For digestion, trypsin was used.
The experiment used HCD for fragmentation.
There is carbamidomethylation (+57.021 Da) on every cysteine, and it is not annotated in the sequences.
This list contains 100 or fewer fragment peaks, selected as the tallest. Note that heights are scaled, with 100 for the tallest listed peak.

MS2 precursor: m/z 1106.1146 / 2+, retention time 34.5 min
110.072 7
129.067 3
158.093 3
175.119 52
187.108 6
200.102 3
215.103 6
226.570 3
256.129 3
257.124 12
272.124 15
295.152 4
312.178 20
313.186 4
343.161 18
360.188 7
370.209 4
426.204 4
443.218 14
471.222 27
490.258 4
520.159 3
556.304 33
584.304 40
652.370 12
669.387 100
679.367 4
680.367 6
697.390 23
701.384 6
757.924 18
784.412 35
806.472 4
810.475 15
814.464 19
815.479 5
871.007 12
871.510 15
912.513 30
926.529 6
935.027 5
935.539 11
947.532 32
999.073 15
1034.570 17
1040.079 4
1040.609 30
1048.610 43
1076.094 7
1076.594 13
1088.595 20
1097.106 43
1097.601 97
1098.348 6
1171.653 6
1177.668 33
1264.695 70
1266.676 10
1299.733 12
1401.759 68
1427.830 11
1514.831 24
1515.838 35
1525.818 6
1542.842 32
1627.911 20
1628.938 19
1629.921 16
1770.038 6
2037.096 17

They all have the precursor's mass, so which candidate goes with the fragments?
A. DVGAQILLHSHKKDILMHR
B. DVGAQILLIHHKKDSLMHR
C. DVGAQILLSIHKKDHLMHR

A, i.e. DVGAQILLHSHKKDILMHR.

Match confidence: 99%
Fragment annotation: 669.387 y5; 1097.601 precursor-NH3²⁺; 1264.695 y10; 1401.759 y11; 175.119 y1; 1097.106 precursor-H2O²⁺; 1048.610 y18²⁺; 584.304 b6; 1515.838 y12 isotope; 784.412 y6; 1177.668 y9; 556.304 y4; 1542.842 b14; 947.532 b9; 912.513 y7; 1040.609 y8; 471.222 b5; 1514.831 y12; 697.390 b7; 1627.911 y13; 312.178 y2; 814.464 y13²⁺; 343.161 b4; 757.924 y12²⁺; 2037.096 b18; 1034.570 b10; 810.475 b8; 999.073 y17²⁺; 272.124 b3; 871.510 y14²⁺ isotope; 443.218 y3; 871.007 y14²⁺; 1299.733 b12; 257.124 internal GAQ; 652.370 y5-NH3; 1427.830 b13; 110.072 immonium H; 701.384 y11²⁺; 215.103 b2; 680.367 b7-NH3; 926.529 y15-NH3²⁺; 187.108 a2; 1525.818 b14-NH3; 935.027 y15²⁺; 295.152 y2-NH3; 679.367 b7-H2O; 1040.079 y18-NH3²⁺; 313.186 internal AQI; 370.209 internal GAQI; 129.067 internal GA; 158.093 y1-NH3; 200.102 internal AQ